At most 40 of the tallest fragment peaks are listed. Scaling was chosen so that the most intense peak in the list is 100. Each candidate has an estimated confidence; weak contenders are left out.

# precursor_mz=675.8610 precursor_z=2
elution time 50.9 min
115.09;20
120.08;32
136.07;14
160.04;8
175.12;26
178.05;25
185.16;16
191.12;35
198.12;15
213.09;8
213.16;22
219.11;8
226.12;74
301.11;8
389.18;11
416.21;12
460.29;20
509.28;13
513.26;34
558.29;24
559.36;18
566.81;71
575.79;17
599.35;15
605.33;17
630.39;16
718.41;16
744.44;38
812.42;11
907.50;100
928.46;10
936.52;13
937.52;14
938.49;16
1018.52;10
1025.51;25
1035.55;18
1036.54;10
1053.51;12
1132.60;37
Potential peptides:
* AFPQYNAVATLR (confidence 0.99)
Formula: C62H95N17O17
Theoretical neutral mass: 1349.7092 Da
Precursor mass error: -1.3 ppm
Matched intensity: 63%
Backbone bonds with an ion: 8 of 11
Order taken from the database: A1-F2, A9-L11
Interpreted peaks: 907.50: y8; 226.12: int(PQ); 566.81: y10 2+; 744.44: y7; 1132.60: y10; 191.12: a2; 120.08: imm F; 175.12: y1; 558.29: y10-NH3 2+; 460.29: y4; 1035.55: y9; 559.36: y5; 630.39: y6; 198.12: int(PQ-CO); 136.07: imm Y; 509.28: y9-H2O 2+; 389.18: int(PQY); 219.11: b2

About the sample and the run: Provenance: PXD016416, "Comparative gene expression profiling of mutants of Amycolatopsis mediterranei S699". The sample was obtained from Amycolatopsis mediterranei S699. The sample: material: cells. Digestion was done with trypsin. Instrument used: Q Exactive.